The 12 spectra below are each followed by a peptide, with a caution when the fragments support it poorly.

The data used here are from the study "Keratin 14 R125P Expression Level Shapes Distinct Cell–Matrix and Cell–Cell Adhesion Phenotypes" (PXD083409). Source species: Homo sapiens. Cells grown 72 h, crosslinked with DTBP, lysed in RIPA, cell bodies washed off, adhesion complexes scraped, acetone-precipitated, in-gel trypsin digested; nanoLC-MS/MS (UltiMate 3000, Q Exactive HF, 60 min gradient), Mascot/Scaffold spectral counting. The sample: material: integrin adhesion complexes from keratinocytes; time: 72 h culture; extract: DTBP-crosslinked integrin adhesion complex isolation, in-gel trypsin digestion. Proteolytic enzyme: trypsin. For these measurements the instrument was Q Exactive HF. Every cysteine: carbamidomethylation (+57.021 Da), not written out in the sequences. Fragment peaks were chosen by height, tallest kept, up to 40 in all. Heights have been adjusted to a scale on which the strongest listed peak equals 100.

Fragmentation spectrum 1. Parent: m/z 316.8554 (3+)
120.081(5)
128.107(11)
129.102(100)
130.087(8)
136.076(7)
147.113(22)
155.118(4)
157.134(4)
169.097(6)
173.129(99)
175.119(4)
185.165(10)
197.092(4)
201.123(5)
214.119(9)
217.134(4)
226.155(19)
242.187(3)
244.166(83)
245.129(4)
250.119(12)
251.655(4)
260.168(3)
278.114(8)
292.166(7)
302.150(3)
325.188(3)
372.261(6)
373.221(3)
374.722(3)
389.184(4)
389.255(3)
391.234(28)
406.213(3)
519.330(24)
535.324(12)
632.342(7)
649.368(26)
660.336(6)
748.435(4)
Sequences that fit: {"SIVNYKPK": "99%"}
Molecular formula: C44H73N11O12
Calculated mass: 947.5440 Da
Explained intensity: 76%
Backbone bonds with an ion: 6 of 7
Ion assignments: y(1)-H2O = 129.102; a(2) = 173.129; y(2) = 244.166; y(5) = 649.368; y(1) = 147.113; y(2)-H2O = 226.155; y(4) = 535.324; internal-NY-CO = 250.119; internal-VN = 214.119; y(1)-NH3 = 130.087; internal-NY = 278.114; y(5)-NH3 = 632.342; Imm-Y = 136.076; internal-YK = 292.166; y(3) = 372.261; b(2) = 201.123; y(6) = 748.435; y(6)++ = 374.722; y(5)++ = 325.188

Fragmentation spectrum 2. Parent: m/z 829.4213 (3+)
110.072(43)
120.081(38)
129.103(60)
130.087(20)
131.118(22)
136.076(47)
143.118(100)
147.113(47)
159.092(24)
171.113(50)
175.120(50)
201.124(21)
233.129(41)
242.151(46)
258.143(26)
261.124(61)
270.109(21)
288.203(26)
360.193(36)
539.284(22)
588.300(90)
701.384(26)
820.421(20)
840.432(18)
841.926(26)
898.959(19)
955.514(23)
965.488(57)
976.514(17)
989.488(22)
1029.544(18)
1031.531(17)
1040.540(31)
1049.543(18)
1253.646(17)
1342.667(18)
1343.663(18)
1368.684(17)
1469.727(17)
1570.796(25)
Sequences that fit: {"GIEGTVPYVTTDYNFKLPGASEK": "90%"}
Molecular formula: C113H172N26O37
Calculated mass: 2485.2377 Da
Explained intensity: 60%
Backbone bonds with an ion: 8 of 22
Ion assignments: a(2) = 143.118; y(6) = 588.300; internal-PY = 261.124; y(1)-H2O = 129.103; y(17)++ = 965.488; b(2) = 171.113; y(1) = 147.113; Imm-Y = 136.076; internal-PY-CO = 233.129; Imm-F = 120.081; internal-VPY = 360.193; y(2)-H2O = 258.143; y(7) = 701.384; b(6)-H2O = 539.284; internal-TV = 201.124; y(1)-NH3 = 130.087; y(11) = 1253.646; y(13) = 1469.727; y(12) = 1368.684

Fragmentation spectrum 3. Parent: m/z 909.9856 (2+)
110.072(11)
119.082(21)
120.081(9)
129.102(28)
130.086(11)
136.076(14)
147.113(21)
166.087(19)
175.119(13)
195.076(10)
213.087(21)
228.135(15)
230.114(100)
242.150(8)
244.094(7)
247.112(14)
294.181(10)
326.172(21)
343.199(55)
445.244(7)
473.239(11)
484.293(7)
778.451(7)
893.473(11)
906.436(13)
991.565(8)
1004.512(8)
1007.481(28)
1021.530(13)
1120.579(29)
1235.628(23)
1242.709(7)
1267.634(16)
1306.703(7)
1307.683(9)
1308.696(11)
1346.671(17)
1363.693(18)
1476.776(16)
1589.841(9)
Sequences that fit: {"TQLLQDVQDENKLFK": "99%"}
Molecular formula: C80H131N21O27
Calculated mass: 1817.9523 Da
Explained intensity: 62%
Backbone bonds with an ion: 9 of 14
Ion assignments: b(2) = 230.114; b(3) = 343.199; y(1)-H2O = 129.102; y(10) = 1235.628; b(3)-NH3 = 326.172; y(1) = 147.113; b(2)-NH3 = 213.087; y(11) = 1363.693; y(11)-NH3 = 1346.671; y(12) = 1476.776; internal-VQ = 228.135; y(8) = 1021.530; y(7) = 893.473; y(1)-NH3 = 130.086; y(2) = 294.181; Imm-F = 120.081; y(13) = 1589.841; internal-QL = 242.150; y(8)-NH3 = 1004.512; internal-QD = 244.094; y(6) = 778.451

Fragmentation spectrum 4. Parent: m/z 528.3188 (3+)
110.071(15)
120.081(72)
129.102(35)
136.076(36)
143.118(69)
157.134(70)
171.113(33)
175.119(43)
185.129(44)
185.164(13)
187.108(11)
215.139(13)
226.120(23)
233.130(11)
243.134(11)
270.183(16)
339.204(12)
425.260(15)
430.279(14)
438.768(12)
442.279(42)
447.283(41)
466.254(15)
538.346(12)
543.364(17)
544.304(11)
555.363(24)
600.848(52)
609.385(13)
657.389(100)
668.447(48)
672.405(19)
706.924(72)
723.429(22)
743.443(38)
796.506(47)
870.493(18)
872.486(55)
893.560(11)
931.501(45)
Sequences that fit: {"GLVLLRPPASLQYR": "90%"}
Molecular formula: C73H123N21O18
Calculated mass: 1581.9355 Da
Explained intensity: 39%
Backbone bonds with an ion: 6 of 13
Ion assignments: y(11)++ = 657.389; y(12)++ = 706.924; a(2) = 143.118; y(10)++ = 600.848; y(8) = 931.501; y(1) = 175.119; Imm-Y = 136.076; b(2) = 171.113; b(3) = 270.183; y(8)++ = 466.254; y(9)++ = 544.304

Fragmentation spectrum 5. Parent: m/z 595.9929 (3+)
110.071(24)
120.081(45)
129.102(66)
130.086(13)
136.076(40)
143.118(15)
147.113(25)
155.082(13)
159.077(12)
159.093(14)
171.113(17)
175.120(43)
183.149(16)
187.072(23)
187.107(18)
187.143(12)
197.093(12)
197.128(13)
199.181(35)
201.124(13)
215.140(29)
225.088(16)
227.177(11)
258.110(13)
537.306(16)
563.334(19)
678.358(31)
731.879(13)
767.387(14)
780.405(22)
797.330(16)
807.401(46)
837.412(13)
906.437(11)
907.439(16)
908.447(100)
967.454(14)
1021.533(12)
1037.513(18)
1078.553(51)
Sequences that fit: {"LLPPEDTQELIFKDK": "90%"}
Molecular formula: C82H132N18O26
Calculated mass: 1784.9560 Da
Explained intensity: 28%
Backbone bonds with an ion: 4 of 14
Ion assignments: y(1)-H2O = 129.102; Imm-F = 120.081; a(2) = 199.181; y(1) = 147.113; y(13)++ = 780.405; y(3)-NH3++ = 187.107; y(4) = 537.306; y(1)-NH3 = 130.086; y(12)++ = 731.879; b(2) = 227.177

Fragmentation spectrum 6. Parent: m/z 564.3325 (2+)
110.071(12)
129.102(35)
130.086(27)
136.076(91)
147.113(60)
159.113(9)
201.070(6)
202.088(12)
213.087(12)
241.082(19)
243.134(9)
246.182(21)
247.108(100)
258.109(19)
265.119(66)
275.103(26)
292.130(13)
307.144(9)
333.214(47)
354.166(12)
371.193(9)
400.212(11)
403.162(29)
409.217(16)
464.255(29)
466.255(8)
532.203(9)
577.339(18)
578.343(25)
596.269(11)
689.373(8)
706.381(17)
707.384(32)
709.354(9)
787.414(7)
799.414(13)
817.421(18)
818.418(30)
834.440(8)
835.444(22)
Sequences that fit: unknown

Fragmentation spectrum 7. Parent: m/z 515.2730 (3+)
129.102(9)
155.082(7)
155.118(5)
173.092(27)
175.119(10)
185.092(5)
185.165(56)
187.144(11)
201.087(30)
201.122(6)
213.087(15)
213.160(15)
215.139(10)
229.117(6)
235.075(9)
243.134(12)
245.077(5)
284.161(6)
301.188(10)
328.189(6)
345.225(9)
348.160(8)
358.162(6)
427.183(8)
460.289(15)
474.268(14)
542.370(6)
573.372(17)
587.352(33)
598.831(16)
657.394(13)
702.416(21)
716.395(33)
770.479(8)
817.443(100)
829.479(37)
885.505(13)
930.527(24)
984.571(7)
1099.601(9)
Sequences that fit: {"M(ox)SLPDVDLDLKGPK": "99%"}
Molecular formula: C67H114N16O23S
Calculated mass: 1542.7963 Da
Explained intensity: 17%
Backbone bonds with an ion: 9 of 13
Ion assignments: y(11)++ = 598.831; y(6) = 657.394; y(8) = 885.505; y(3) = 301.188; b(2) = 235.075; y(1)-H2O = 129.102; y(10) = 1099.601; b(3) = 348.160; y(7) = 770.479; y(9) = 984.571; y(5) = 542.370; y(3)-NH3 = 284.161

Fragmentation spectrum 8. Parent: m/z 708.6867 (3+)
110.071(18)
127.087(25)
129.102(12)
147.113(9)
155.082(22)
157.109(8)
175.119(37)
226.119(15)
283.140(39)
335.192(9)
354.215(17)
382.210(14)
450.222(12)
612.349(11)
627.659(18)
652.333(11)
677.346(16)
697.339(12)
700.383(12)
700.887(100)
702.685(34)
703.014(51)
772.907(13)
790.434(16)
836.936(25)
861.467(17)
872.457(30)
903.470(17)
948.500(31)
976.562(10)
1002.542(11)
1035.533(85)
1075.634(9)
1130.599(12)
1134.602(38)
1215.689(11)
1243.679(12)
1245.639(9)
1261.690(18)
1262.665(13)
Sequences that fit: {"QDHAQQLATAAEEREASLR": "90%"}
Molecular formula: C86H142N30O33
Calculated mass: 2123.0356 Da
Explained intensity: 28%
Backbone bonds with an ion: 6 of 18
Ion assignments: prec-NH3+++ = 703.014; y(1) = 175.119; prec-H2O+++ = 702.685; y(16)++ = 872.457; y(15)++ = 836.936; Imm-H = 110.071; y(17)+++ = 627.659; y(14)++ = 772.907; y(12)++ = 652.333; y(1)-H2O = 157.109

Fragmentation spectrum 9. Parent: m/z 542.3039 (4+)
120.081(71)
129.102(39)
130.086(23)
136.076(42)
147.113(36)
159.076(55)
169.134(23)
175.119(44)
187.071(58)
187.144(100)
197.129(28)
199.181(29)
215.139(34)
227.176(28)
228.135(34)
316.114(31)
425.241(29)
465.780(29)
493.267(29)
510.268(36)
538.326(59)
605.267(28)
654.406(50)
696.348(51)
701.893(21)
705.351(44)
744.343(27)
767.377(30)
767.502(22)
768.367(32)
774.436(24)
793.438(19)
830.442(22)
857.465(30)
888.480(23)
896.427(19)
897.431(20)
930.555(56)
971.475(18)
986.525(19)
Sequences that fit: {"LPVIDPESGNTLYILTHKR": "90%"}
Molecular formula: C98H160N26O29
Calculated mass: 2165.1845 Da
Explained intensity: 23%
Backbone bonds with an ion: 5 of 18
Ion assignments: b(5) = 538.326; y(7) = 930.555; y(5) = 654.406; y(1) = 175.119; Imm-Y = 136.076; internal-PVID = 425.241; y(7)++ = 465.780; y(12)++ = 701.893

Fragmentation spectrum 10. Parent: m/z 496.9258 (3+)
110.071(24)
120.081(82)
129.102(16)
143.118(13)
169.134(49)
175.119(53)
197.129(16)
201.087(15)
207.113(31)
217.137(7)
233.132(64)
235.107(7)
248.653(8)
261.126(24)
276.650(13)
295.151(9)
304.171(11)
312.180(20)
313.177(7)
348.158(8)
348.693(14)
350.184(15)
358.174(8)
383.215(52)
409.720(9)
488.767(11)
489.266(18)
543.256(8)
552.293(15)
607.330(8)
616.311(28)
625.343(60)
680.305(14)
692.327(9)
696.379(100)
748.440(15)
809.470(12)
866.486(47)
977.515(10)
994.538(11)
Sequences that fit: {"M(ox)LSFQGLAELAHR": "99%"}
Molecular formula: C65H105N19O19S
Calculated mass: 1487.7555 Da
Explained intensity: 81%
Backbone bonds with an ion: 11 of 12
Ion assignments: y(6) = 696.379; Imm-F = 120.081; a(2) = 233.132; y(5) = 625.343; y(1) = 175.119; y(3) = 383.215; y(8) = 866.486; internal-SF-CO = 207.113; b(6)-CH4SO = 616.311; b(2) = 261.126; Imm-H = 110.071; y(2) = 312.180; y(9)-NH3++ = 489.266; b(2)-CH4SO = 197.129; internal-AE = 201.087; b(6) = 680.305; y(6)++ = 348.693; y(7) = 809.470; y(9) = 994.538; y(5)-H2O++ = 304.171; y(9)-H2O++ = 488.767; y(9)-NH3 = 977.515; y(2)-NH3 = 295.151; y(5)-H2O = 607.330; y(4)++ = 248.653; b(3) = 348.158; y(5)++ = 313.177; internal-SF = 235.107

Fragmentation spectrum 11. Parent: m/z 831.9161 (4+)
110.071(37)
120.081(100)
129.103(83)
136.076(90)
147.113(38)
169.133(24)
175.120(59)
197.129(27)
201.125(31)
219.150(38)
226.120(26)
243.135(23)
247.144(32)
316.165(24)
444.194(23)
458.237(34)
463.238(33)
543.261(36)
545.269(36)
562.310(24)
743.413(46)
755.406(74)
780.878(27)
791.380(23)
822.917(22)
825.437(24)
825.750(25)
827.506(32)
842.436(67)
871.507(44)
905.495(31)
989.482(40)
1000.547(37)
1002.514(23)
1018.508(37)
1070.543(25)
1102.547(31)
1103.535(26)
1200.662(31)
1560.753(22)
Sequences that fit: {"FVFSVPQM(ox)AVPEGDLHAAVGAPVM(ox)SPLSPGER": "90%"}
Molecular formula: C148H230N38O45S2
Calculated mass: 3323.6319 Da
Explained intensity: 45%
Backbone bonds with an ion: 8 of 31
Ion assignments: Imm-F = 120.081; y(7) = 755.406; y(8) = 842.436; y(1) = 175.120; y(9) = 989.482; a(2) = 219.150; Imm-H = 110.071; y(5) = 545.269; internal-PQM(ox)AV = 543.261; y(4) = 458.237; b(4)-H2O = 463.238; b(2) = 247.144; internal-GAP = 226.120; b(21)++ = 1070.543; b(5)-H2O = 562.310; internal-PQM(ox)A = 444.194

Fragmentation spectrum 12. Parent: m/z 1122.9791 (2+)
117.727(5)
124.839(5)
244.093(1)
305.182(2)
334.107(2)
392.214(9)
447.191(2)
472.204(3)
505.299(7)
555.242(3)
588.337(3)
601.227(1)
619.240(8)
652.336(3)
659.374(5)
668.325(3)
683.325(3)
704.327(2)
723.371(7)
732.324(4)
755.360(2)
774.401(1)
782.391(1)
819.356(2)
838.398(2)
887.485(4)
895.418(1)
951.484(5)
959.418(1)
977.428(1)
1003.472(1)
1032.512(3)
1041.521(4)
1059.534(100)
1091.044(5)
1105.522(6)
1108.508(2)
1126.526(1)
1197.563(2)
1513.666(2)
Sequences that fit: {"DQSSWQNSDASQEVGGHQER": "90%"}
Molecular formula: C89H133N31O38
Calculated mass: 2243.9428 Da
Explained intensity: 6%
Backbone bonds with an ion: 6 of 19
Ion assignments: y(6) = 683.325; y(14) = 1513.666; y(11) = 1197.563; y(10)-H2O = 1108.508; y(10) = 1126.526; y(7) = 782.391; b(2) = 244.093